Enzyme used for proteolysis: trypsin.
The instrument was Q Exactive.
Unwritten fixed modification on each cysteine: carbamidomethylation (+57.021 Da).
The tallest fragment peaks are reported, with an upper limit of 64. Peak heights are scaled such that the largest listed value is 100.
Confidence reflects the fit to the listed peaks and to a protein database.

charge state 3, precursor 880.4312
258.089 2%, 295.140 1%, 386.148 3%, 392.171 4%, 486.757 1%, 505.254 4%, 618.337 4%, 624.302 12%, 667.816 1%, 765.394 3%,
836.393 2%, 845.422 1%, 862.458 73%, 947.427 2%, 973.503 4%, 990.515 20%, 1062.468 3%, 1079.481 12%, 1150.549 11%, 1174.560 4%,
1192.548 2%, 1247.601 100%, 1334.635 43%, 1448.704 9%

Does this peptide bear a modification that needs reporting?
No, nothing to report.

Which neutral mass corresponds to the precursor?
Computed: 2638.272 Da. Method: (m/z − 1.00728) × 3.

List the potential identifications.
SLICYQAQDLLSPCQPFLLGCR (prob. 0.99)

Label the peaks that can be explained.
1247.601 (y10), 862.458 (y7), 1334.635 (y11), 990.515 (y8), 1079.481 (b9), 624.302 (y10 2+), 1150.549 (y9), 505.254 (y4), 392.171 (y3), 618.337 (y5), 973.503 (y8-NH3), 1174.560 (b10-H2O), 765.394 (y6), 386.148 (internal PCQ), 1062.468 (b9-NH3), 1192.548 (b10), 947.427 (b8-NH3), 836.393 (b7), 258.089 (internal PC), 845.422 (y7-NH3), 667.816 (y11 2+)

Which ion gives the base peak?
Peak m/z 1247.601 -> y10: the last 10 residues (PCQPFLLGCR), charge 1+.

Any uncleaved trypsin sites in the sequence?
The peptide contains none.

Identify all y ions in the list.
y3, y4, y5, y6, y7, y8, y9, y10 and y11.

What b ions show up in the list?
b7, b9 and b10.